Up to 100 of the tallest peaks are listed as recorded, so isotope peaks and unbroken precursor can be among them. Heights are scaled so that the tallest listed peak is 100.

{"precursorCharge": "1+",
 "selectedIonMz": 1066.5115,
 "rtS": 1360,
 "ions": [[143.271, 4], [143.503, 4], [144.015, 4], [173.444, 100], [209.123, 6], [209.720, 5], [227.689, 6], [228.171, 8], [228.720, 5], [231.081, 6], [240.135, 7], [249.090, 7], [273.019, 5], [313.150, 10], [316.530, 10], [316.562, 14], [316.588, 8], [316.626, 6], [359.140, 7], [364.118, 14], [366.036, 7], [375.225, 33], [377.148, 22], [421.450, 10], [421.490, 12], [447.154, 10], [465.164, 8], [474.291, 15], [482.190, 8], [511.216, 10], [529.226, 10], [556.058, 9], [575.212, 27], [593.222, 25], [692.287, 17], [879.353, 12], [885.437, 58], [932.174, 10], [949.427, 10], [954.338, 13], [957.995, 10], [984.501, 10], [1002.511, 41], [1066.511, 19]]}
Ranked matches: {"SEM[Oxidation]TQVKEV": "high"}
Mods: oxidation on M3
Elemental formula: C43H75N11O18S
Mass error: +2.8 ppm
Bonds covered: 5 of 8
Protein: Sulfite oxidase, mitochondrial (SUOX, P51687)
Protein positions: 270-278
Taxon: Homo sapiens
Stretches of unproven order: S1-M3, K7-E8
Ion assignments:
int. M[Oxidation]TQ-H2O: 359.140
b3: 364.118
y3: 375.225
int. M[Oxidation]TQ: 377.148
b4-H2O: 447.154
b4: 465.164
y4: 474.291
b5-CH4SO: 529.226
b5-H2O: 575.212
b5: 593.222
b6: 692.287
b8: 949.427
p-CH4SO: 1002.511
p: 1066.511

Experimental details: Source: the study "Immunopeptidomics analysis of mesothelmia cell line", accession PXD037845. The sample material stems from Homo sapiens. No protease step here; the peptides were measured undigested. Instrument: Orbitrap Fusion.